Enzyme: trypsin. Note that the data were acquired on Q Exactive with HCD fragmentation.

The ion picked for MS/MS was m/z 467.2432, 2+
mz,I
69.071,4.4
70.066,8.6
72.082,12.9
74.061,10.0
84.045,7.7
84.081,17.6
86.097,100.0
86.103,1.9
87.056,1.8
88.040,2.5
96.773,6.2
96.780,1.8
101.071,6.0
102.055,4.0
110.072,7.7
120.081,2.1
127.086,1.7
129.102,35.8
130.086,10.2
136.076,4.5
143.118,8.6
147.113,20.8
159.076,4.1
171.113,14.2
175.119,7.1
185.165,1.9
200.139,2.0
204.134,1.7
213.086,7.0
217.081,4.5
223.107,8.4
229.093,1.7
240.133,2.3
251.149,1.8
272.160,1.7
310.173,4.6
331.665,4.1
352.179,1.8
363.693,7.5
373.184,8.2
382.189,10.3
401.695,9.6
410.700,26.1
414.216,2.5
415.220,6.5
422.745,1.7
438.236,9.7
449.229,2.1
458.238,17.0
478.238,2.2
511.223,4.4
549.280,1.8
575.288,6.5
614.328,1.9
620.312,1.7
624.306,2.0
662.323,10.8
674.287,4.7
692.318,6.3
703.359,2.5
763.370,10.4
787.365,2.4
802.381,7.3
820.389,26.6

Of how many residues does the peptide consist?
A total of 9 residues.

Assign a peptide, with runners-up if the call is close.
IGTSHGAYK
Assignment confidence: 99%

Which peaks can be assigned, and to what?
74.06 immonium T; 84.08 immonium K-NH3; 86.10 immonium L/I; 110.07 immonium H; 129.10 y1-H2O; 130.09 y1-NH3; 136.08 immonium Y; 143.12 a2; 147.11 y1; 159.08 int(GT); 171.11 b2; 272.16 b3; 310.17 y2; 331.67 y6++; 373.18 y7-H2O++; 382.19 y7++; 401.70 y8-H2O++; 410.70 y8++; 438.24 y4; 458.24 precursor-H2O++; 478.24 b5-H2O; 575.29 y5; 624.31 b7; 662.32 y6; 763.37 y7; 787.37 b8; 802.38 y8-H2O; 820.39 y8